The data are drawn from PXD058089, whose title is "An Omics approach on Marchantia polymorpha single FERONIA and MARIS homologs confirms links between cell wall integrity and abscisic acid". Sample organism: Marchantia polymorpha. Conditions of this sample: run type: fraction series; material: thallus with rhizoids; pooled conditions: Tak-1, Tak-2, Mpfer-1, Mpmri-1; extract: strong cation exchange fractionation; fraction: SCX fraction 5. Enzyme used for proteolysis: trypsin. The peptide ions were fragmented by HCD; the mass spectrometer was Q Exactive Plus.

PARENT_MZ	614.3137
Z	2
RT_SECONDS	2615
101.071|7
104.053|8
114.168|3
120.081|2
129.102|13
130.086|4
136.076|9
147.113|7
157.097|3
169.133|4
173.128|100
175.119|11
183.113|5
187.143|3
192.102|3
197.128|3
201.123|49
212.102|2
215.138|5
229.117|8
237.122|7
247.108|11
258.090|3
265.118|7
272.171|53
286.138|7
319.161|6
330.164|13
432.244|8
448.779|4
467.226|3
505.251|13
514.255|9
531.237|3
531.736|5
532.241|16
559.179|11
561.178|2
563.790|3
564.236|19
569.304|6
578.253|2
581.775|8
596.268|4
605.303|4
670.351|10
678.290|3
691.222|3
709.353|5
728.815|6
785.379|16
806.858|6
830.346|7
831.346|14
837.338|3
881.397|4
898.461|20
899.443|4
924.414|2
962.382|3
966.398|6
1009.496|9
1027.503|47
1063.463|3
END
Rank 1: TVELDTHLGDK 99%
Mods: none
Theoretical neutral mass: 1226.6143 Da
Mass error: -1.2 ppm
Share of listed intensity explained: 56%
Backbone bonds with an ion: 9 of 10
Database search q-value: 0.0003
Measured neutral mass: 1226.613 Da
Order taken from the database: G9-D10
Fragment ions: [(129.102, "y1-H2O"), (130.086, "y1-NH3"), (147.113, "y1"), (173.128, "a2"), (183.113, "b2-H2O"), (201.123, "b2"), (229.117, "int(VE)"), (286.138, "int(LGD)"), (319.161, "y3"), (330.164, "b3"), (432.244, "y4"), (467.226, "int(LDTH)"), (505.251, "y9-H2O++"), (514.255, "y9++"), (563.790, "y10++"), (569.304, "y5"), (605.303, "prec-H2O++"), (670.351, "y6"), (785.379, "y7"), (898.461, "y8"), (1009.496, "y9-H2O"), (1027.503, "y9")]